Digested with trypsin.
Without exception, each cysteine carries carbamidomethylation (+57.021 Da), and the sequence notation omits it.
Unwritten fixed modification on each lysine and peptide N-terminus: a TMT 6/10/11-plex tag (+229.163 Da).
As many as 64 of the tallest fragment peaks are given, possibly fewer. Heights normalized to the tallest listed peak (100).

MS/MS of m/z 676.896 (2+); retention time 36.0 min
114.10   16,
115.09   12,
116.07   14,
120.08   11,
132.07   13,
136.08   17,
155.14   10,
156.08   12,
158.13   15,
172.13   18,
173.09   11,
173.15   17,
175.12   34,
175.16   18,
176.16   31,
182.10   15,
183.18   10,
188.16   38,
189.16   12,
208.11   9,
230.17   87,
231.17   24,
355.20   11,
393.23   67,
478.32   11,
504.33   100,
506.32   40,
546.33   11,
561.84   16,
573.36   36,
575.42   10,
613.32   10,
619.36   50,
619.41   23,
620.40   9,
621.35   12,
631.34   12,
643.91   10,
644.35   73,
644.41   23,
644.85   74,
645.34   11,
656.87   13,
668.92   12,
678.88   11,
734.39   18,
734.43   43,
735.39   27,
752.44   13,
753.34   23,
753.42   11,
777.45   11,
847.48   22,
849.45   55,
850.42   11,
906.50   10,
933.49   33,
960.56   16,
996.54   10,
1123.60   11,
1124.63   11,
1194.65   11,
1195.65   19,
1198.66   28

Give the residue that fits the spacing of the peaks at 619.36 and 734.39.
The residue matching the gap of 115.03 is aspartate (D), residue mass 115.03.

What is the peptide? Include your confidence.
YLLDN(deam)GAK (98%)

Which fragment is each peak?
136.08	imm. Y
230.17	whole tag
393.23	b(1)
478.32	a(2)
504.33	y(3)
506.32	b(2)
619.36	y(4)
619.41	b(3)
734.39	y(5)
734.43	b(4)
847.48	y(6)
849.45	b(5)
960.56	y(7)

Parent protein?
Phosphoglycerate kinase (HaLaN_10850, A0A699YYV6, Haematococcus lacustris), residues 108 to 115; number of other genes with the same peptide: 4.